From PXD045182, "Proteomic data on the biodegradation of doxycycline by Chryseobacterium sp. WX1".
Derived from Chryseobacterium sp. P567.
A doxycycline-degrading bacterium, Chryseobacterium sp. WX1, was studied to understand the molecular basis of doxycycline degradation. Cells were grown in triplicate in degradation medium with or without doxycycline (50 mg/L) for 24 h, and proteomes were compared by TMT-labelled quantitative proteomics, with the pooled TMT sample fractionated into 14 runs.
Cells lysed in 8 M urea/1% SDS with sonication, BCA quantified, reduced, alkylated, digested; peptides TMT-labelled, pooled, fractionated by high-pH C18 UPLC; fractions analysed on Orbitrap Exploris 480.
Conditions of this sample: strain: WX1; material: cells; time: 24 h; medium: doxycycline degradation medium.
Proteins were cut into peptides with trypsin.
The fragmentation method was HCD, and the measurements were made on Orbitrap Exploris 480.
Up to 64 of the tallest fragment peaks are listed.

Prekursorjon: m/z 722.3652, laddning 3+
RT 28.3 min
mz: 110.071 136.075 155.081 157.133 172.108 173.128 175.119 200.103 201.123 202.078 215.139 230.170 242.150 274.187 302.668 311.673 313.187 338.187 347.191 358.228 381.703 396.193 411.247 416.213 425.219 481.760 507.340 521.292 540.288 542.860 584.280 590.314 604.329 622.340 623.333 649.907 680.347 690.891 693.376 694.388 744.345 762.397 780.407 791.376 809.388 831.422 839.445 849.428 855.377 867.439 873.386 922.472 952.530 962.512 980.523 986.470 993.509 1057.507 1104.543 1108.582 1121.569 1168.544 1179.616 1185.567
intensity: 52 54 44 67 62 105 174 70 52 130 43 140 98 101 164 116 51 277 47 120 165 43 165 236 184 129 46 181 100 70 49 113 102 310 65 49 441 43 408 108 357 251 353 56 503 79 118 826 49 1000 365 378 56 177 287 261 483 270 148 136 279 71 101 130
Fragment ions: 175.119: y1 | 274.187: y2 | 411.247: y3 | 540.288: y4 | 744.345: y6 | 873.386: y7 | 986.470: y8 | 1057.507: y9 | 1185.567: y10 | 358.228: b1 | 521.292: b2 | 622.340: b3 | 693.376: b4 | 780.407: b5 | 867.439: b6 | 980.523: b7 | 1108.582: b8 | 1179.616: b9 | 680.347: y6-CH4SO | 809.388: y7-CH4SO | 855.377: y7-H2O | 922.472: y8-CH4SO | 993.509: y9-CH4SO | 1121.569: y10-CH4SO | 1168.544: y10-NH3 | 584.280: y10-H2O^2 | 604.329: b3-H2O | 762.397: b5-H2O | 849.428: b6-H2O | 962.512: b7-H2O | 839.445: a6 | 952.530: a7 | 172.108: int(QA-CO) | 173.128: int(SI-CO) | 200.103: int(QA) | 201.123: int(SI) | 242.150: int(IQ) | 313.187: int(IQA) | 416.213: int(SSIQ) | 110.071: H immonium | 136.075: Y immonium | 230.170: whole tag
Ranking:
* (+229.16)-QYTASSIQALEGM(+15.99)EHVR [99%]
PTMs: a TMT 6/10/11-plex tag on the N-terminus and oxidation on M13
Elemental formula: C89[13C]4H150N25[15N]O31S
Precursor mass error: -2.2 ppm
Cleavages seen: 15 of 16
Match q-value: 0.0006